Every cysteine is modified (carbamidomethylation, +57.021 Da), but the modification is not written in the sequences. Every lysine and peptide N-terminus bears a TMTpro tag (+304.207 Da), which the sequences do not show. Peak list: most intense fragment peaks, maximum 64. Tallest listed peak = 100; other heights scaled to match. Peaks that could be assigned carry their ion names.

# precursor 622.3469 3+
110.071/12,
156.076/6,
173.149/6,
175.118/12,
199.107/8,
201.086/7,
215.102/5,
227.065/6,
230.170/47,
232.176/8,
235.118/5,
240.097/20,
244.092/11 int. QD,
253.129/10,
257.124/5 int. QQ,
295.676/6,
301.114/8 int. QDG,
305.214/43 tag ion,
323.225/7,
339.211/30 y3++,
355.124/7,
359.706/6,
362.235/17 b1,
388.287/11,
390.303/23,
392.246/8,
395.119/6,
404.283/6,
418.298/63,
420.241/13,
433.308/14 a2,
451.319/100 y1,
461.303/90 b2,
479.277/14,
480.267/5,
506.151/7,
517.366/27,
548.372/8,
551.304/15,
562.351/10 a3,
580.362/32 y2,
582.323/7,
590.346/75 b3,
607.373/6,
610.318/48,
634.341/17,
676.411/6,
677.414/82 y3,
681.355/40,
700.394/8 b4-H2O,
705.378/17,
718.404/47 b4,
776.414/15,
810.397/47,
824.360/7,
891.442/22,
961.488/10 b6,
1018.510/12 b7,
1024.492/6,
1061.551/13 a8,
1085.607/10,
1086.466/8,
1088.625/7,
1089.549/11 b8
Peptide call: GVEQQDGAVPEK, 99%
Elemental formula: C68[13C]14H135N17[15N]4O27
Calculated monoisotopic mass: 1864.0187 Da
Matched intensity: 49%
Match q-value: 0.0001
Order not fixed by the main ion series: Q5-D6

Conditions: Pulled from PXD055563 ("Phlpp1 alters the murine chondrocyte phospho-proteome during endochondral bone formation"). Species of origin: Mus musculus. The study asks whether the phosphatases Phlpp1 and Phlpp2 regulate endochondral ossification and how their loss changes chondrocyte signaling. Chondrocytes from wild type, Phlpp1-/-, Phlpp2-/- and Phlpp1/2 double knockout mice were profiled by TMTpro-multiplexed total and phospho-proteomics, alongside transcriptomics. Digestion protease: trypsin. Instrument: Orbitrap Fusion Lumos.